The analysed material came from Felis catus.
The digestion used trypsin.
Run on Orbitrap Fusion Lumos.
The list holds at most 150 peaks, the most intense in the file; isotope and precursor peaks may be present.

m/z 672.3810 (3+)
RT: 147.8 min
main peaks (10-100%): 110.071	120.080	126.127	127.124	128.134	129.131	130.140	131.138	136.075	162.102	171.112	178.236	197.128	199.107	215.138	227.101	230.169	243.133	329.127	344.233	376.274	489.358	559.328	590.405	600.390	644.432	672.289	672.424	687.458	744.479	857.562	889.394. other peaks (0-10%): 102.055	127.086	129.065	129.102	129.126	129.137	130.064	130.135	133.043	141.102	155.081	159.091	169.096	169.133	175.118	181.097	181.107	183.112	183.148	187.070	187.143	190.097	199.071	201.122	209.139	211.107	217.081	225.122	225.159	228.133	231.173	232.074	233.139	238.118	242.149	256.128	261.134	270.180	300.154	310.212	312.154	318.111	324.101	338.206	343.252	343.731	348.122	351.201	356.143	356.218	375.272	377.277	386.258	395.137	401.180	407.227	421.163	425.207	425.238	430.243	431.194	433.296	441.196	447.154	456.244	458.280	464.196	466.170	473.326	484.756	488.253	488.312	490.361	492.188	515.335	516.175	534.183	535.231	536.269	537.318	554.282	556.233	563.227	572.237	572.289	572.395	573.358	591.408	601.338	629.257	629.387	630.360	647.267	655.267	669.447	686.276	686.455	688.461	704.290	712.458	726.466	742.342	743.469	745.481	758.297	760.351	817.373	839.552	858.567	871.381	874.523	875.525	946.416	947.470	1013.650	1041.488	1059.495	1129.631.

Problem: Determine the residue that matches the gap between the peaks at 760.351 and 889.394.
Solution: The difference is 129.043, which corresponds to glutamate (E), residue mass 129.043.

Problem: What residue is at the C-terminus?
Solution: Lysine, symbol K.

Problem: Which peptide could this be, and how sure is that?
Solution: EIISEMGELGVLGPTIK[TMT6plex] - confident

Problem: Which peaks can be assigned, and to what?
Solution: 376.27 y1, 489.36 y2, 590.41 y3, 687.46 y4, 344.23 y4(2+), 744.48 y5, 857.56 y6, 1013.65 y8, 243.13 b2, 356.22 b3, 572.29 b5, 760.35 b7, 889.39 b8, 1059.50 b10, 572.40 y3-H2O, 669.45 y4-H2O, 726.47 y5-H2O, 839.55 y6-H2O, 225.12 b2-H2O, 338.21 b3-H2O, 425.24 b4-H2O, 554.28 b5-H2O, 742.34 b7-H2O, 871.38 b8-H2O, 1041.49 b10-H2O, 102.06 a1, 215.14 a2, 127.09 GP-CO internal, 155.08 GP internal, 171.11 LG internal, 181.10 PT-H2O internal, 183.11 IS-H2O internal, 187.07 GE internal, 199.07 SE-H2O internal, 199.11 PT internal, 201.12 IS internal, 217.08 SE internal, 238.12 GPT-H2O internal, 256.13 GPT internal, 270.18 LGV internal, 300.15 GEL internal, 318.11 EMG internal, 348.12 SEM internal, 431.19 MGEL internal, 447.15 EMGE internal, 230.17 whole tag, 126.13 reporter ion, 127.12 reporter ion, 128.13 reporter ion, 129.13 reporter ion, 129.13 reporter ion, 129.14 reporter ion, 130.14 reporter ion, 130.14 reporter ion, 131.14 reporter ion, 231.17 whole tag isotope, 377.28 y1 isotope, 490.36 y2 isotope, 591.41 y3 isotope, 688.46 y4 isotope, 745.48 y5 isotope, 858.57 y6 isotope

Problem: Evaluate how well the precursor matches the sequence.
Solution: Calculation gives m/z 672.3814, hence an error of -0.6 ppm.

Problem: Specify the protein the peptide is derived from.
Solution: Glutaryl-CoA dehydrogenase, mitochondrial (GCDH, A0ABI8ARR6), residues 95 to 111.